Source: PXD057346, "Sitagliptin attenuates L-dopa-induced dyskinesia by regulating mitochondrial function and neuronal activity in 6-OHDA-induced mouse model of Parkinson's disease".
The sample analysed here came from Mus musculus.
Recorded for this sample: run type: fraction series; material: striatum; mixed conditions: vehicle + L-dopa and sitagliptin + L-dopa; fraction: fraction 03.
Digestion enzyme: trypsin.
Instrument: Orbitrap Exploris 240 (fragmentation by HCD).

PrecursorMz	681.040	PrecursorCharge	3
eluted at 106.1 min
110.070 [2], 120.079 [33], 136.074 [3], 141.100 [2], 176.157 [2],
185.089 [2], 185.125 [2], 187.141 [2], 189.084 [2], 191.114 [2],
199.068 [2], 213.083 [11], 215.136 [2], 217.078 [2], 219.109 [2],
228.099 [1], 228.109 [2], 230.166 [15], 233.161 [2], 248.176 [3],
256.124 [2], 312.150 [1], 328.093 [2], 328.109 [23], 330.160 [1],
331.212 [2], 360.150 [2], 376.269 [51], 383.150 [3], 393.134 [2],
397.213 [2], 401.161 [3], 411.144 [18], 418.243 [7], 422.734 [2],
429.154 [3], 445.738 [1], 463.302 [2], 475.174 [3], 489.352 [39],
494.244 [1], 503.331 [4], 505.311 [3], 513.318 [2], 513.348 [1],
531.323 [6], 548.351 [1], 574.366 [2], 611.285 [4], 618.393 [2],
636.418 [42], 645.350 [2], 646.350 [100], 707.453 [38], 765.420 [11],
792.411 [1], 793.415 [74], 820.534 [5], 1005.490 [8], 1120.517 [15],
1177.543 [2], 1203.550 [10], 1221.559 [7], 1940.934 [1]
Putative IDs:
1. [TMT6plex]-TSIDFPDDTLAFIK[TMT6plex] (99%)
Bonds covered: 12 of 13
Species: Mus musculus
Measured neutral mass: 2040.098 Da
Stretches of unproven order: P6-D7
Ions assigned: Imm-F 120.079, int. PD-CO 185.089, int. LA 185.125, int. TL-CO 187.141, int. DT-CO 189.084, int. AF-CO 191.114, int. DT-H2O 199.068, int. PD 213.083, int. TL 215.136, int. DT 217.078, int. AF 219.109, intact tag 230.166, int. DTL-H2O 312.150, int. PDD 328.109, int. DTL 330.160, b1 331.212, int. DFP 360.150, y1 376.269, b2 418.243, int. PDDT 429.154, int. DFPD 475.174, y2 489.352, a3 503.331, b3-H2O 513.318, b3 531.323, y3 636.418, b4 646.350, y4 707.453, a5 765.420, b5 793.415, y5 820.534, b7 1005.490, b8 1120.517, b9-H2O 1203.550, b9 1221.559